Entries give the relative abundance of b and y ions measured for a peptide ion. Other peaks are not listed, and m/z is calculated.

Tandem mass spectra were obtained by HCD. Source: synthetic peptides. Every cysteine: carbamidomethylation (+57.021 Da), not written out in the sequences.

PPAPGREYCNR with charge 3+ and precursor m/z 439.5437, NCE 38
mz: 175.119 y: 14 ion: y1 | mz: 195.113 y: 3 ion: b2 | mz: 289.162 y: 3 ion: y2 | mz: 449.193 y: 7 ion: y3 | mz: 477.714 y: 5 ion: y7++ | mz: 526.241 y: 67 ion: y8++ | mz: 561.759 y: 33 ion: y9++ | mz: 610.285 y: 100 ion: y10++ | mz: 612.256 y: 12 ion: y4 | mz: 741.298 y: 12 ion: y5

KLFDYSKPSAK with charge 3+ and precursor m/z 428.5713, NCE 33
mz: 147.113 y: 18 ion: y1 | mz: 201.621 y: 9 ion: y4++ | mz: 218.150 y: 18 ion: y2 | mz: 242.186 y: 3 ion: b2 | mz: 305.182 y: 25 ion: y3 | mz: 309.184 y: 3 ion: y6++ | mz: 389.255 y: 4 ion: b3 | mz: 390.716 y: 10 ion: y7++ | mz: 402.235 y: 100 ion: y4 | mz: 448.230 y: 6 ion: y8++ |
mz: 504.282 y: 12 ion: b4 | mz: 521.764 y: 13 ion: y9++ | mz: 530.330 y: 14 ion: y5 | mz: 569.301 y: 1 ion: b10++ | mz: 578.306 y: 4 ion: y10++ | mz: 617.362 y: 26 ion: y6 | mz: 667.345 y: 4 ion: b5 | mz: 754.377 y: 3 ion: b6 | mz: 780.425 y: 16 ion: y7 | mz: 895.452 y: 30 ion: y8 |
mz: 1042.520 y: 5 ion: y9

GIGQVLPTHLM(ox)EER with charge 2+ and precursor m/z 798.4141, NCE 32
mz: 171.113 y: 20 ion: b2 | mz: 175.119 y: 6 ion: y1 | mz: 228.134 y: 7 ion: b3 | mz: 304.162 y: 10 ion: y2 | mz: 356.193 y: 16 ion: b4 | mz: 433.204 y: 3 ion: y3 | mz: 452.256 y: 2 ion: b9++ | mz: 455.261 y: 19 ion: b5 | mz: 466.219 y: 2 ion: y7++ | mz: 514.745 y: 21 ion: y8++ |
mz: 568.345 y: 8 ion: b6 | mz: 571.287 y: 15 ion: y9++ | mz: 580.240 y: 4 ion: y4 | mz: 620.821 y: 3 ion: y10++ | mz: 684.851 y: 2 ion: y11++ | mz: 693.324 y: 5 ion: y5 | mz: 713.361 y: 10 ion: y12++ | mz: 830.383 y: 6 ion: y6 | mz: 903.505 y: 2 ion: b9 | mz: 931.430 y: 5 ion: y7 |
mz: 1016.589 y: 2 ion: b10 | mz: 1028.483 y: 100 ion: y8 | mz: 1141.567 y: 30 ion: y9 | mz: 1240.635 y: 13 ion: y10 | mz: 1425.715 y: 2 ion: y12

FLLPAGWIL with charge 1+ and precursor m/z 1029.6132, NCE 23
mz: 261.160 y: 3 ion: b2 | mz: 374.244 y: 2 ion: b3 | mz: 431.265 y: 1 ion: y3 | mz: 471.297 y: 1 ion: b4 | mz: 542.334 y: 5 ion: b5 | mz: 599.355 y: 9 ion: b6 | mz: 656.377 y: 100 ion: y6 | mz: 769.461 y: 25 ion: y7 | mz: 785.434 y: 57 ion: b7 | mz: 898.519 y: 53 ion: b8

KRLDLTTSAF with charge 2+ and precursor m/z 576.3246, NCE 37
mz: 166.086 y: 100 ion: y1 | mz: 237.123 y: 33 ion: y2 | mz: 285.203 y: 5 ion: b2 | mz: 313.703 y: 2 ion: b5++ | mz: 324.155 y: 2 ion: y3 | mz: 364.227 y: 4 ion: b6++ | mz: 398.287 y: 2 ion: b3 | mz: 414.751 y: 2 ion: b7++ | mz: 458.267 y: 3 ion: b8++ | mz: 513.314 y: 37 ion: b4 |
mz: 626.398 y: 17 ion: b5 | mz: 727.446 y: 19 ion: b6 | mz: 828.494 y: 10 ion: b7 | mz: 915.526 y: 19 ion: b8 | mz: 986.563 y: 16 ion: b9